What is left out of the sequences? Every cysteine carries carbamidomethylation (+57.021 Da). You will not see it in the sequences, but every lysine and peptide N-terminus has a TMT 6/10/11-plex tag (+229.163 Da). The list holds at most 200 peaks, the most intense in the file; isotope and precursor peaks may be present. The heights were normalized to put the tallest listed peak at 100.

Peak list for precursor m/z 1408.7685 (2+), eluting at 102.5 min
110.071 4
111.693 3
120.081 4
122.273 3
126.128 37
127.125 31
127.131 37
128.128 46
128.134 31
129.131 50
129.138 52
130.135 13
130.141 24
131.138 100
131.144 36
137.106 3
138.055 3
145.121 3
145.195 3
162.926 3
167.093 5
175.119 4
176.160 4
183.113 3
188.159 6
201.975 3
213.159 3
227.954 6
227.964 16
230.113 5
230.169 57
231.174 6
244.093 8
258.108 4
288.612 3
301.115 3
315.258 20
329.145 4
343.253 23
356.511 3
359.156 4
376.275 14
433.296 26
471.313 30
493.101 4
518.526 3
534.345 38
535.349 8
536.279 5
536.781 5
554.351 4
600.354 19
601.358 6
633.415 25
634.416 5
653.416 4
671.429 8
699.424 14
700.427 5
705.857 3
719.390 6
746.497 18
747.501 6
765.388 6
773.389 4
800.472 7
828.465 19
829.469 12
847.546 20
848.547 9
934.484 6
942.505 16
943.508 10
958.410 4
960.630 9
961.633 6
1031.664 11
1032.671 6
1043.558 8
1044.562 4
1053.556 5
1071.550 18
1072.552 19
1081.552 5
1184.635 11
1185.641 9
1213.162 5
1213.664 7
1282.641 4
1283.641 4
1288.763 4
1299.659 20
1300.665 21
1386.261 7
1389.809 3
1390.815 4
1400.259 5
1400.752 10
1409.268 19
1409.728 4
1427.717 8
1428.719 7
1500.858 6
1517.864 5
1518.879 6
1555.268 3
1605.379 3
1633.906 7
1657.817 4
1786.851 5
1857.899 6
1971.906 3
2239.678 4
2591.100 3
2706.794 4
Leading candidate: IQT(fo)VENELDQTQEALTLVTGK
ID confidence: very likely
PTMs: formylation on T3
Theoretical neutral mass: 2815.5221 Da
Precursor mass error: +0.1 ppm
Matched intensity: 83%
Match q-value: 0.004
Order not shown by the fragments: Q12-E13
Fragment ions: 126.128 tag reporter | 127.125 tag reporter | 127.131 tag reporter | 128.128 tag reporter | 128.134 tag reporter | 129.131 tag reporter | 129.138 tag reporter | 130.135 tag reporter | 130.141 tag reporter | 131.138 tag reporter | 131.144 tag reporter | 213.159 internal LV | 230.113 internal QT | 230.169 whole tag | 231.174 whole tag 13C | 244.093 internal EN | 258.108 internal QT(fo) | 315.258 a1 | 329.145 internal QEA | 343.253 b1 | 359.156 internal TQE | 376.275 y1 | 433.296 y2 | 471.313 b2 | 534.345 y3 | 535.349 y3 13C | 600.354 b3 | 601.358 b3 13C | 633.415 y4 | 634.416 y4 13C | 671.429 a4 | 699.424 b4 | 700.427 b4 13C | 746.497 y5 | 747.501 y5 13C | 800.472 a5 | 828.465 b5 | 829.469 b5 13C | 847.546 y6 | 848.547 y6 13C | 942.505 b6 | 943.508 b6 13C | 960.630 y7 | 961.633 y7 13C | 1031.664 y8 | 1032.671 y8 13C | 1043.558 a7 | 1044.562 a7 13C | 1071.550 b7 | 1072.552 b7 13C | 1184.635 b8 | 1185.641 b8 13C | 1282.641 b9-NH3 | 1283.641 b9-NH3 13C | 1288.763 y10 | 1299.659 b9 | 1300.665 b9 13C | 1389.809 y11 | 1390.815 y11 13C | 1400.259 parent-NH3²⁺ | 1400.752 parent-NH3²⁺ 13C | 1427.717 b10 | 1428.719 b10 13C | 1500.858 y12-NH3 | 1517.864 y12 | 1518.879 y12 13C

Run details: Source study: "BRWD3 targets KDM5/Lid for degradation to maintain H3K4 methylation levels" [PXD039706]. Organism(s): Drosophila melanogaster. Recorded for this sample: material: embryos; time: 18-24 h after egg laying; extract: anti-HA immunoprecipitation; mixed conditions: BRWD3-HA IP and Oregon-R control IP, 3 replicates each. The proteins underwent trypsin digestion. Spectra were acquired by HCD fragmentation; the instrument was Orbitrap Fusion.